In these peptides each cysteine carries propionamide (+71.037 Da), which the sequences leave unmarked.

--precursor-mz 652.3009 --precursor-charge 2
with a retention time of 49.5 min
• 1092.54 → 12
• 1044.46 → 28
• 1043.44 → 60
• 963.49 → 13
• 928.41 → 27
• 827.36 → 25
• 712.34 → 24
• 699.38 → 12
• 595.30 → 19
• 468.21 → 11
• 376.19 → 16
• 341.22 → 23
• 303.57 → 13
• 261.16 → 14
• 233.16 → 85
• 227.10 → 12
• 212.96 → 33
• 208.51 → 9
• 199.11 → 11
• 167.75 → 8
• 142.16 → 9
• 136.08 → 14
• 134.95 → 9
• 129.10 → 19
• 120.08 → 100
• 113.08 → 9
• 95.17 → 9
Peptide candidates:
#1 FLDTDTVCYR, 0.90
Mods: only the fixed ones; Molecular formula: C57H86N14O19S; Calculated monoisotopic mass: 1302.5914 Da; Precursor mass error: -3.2 ppm; From protein: ATP synthase mitochondrial F1 complex assembly factor 2 (ATPAF2, Q1LZ96); Protein positions: 134-143; Protein's organism: Bos taurus; Stretches of unproven order: F1-L2, T6-R10
Assignments:
  120.08 immonium F
  136.08 immonium Y
  233.16 a2
  261.16 b2
  376.19 b3
  712.34 y5
  827.36 y6
  928.41 y7
  1043.44 y8

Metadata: Derived from Bos taurus. Sample details: strain: German Holstein; material: kidney cortex and medulla; medium: total mixed ration, 15% crude protein. Proteins were cut into peptides with trypsin. MS/MS acquired on Q Exactive HF.